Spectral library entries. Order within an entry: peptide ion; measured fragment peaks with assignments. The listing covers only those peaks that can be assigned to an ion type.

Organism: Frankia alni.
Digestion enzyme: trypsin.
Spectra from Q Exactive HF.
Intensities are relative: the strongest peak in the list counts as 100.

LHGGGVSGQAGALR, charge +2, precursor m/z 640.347
110.072:13% <imm H>,175.119:6% <y1>,195.088:6% <HG internal>,223.155:19% <a2>,
251.150:73% <b2>,290.161:1% <b3-H2O>,308.173:8% <b3>,365.196:2% <b4>,
416.262:1% <y4>,422.214:3% <b5>,487.297:1% <y5>,493.287:3% <a6>,
521.283:4% <b6>,574.800:5% <y13-H2O^2>,583.805:59% <y13^2>,608.316:1% <b7>,
631.339:4% <precursor-H2O^2>,672.381:6% <y7>,759.410:17% <y8>,858.484:4% <y9>,
915.502:6% <y10>,972.522:17% <y11>,1012.520:1% <y12-NH3>,1029.544:100% <y12>
Estimated confidence: 99%